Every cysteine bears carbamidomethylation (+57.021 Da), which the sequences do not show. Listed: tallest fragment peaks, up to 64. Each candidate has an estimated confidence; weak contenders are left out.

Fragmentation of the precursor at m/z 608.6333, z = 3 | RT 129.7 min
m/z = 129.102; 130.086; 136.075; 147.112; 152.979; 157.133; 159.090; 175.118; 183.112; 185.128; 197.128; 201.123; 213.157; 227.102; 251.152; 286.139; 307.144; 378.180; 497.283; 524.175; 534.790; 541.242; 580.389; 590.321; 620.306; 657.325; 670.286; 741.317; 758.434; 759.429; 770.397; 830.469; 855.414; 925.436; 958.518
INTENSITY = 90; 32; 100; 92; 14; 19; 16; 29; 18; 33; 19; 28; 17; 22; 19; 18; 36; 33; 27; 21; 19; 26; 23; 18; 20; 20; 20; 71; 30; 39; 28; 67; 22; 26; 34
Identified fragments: y1 = 147.112, y2 = 307.144, y3 = 378.180, y4 = 541.242, y5 = 670.286, y6 = 741.317, y8 = 925.436, b2 = 201.123, b7 = 657.325, b8 = 770.397, y1-H2O = 129.102, y1-NH3 = 130.086, b2-H2O = 183.112, internal AL-CO = 157.133, internal AL = 185.128, internal GVE = 286.139, internal EYAC = 524.175, immonium Y = 136.075
Candidates:
1) VTGVEGNLEALAEYACK, probability 99%
Elemental formula: C78H126N20O28S
Calculated mass: 1822.8771 Da
Mass error: +0.5 ppm
From protein: Alpha-catulin (Ctnnal1, O88327)
Location: 422-438
Observed mass: 1822.878 Da

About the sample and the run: Taxonomy: Mus musculus. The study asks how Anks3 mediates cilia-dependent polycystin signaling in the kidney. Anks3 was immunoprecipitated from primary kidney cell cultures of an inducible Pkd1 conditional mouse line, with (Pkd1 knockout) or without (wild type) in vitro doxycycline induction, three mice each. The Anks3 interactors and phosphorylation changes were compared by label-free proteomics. Sample details: strain: Pkd1 flox/flox; Pax8rtTA; TetOCre; material: primary kidney cell culture; extract: anti-Anks3 immunoprecipitate, 75 kDa gel band. Proteolysis was carried out with trypsin. For these measurements the instrument was Q Exactive Plus.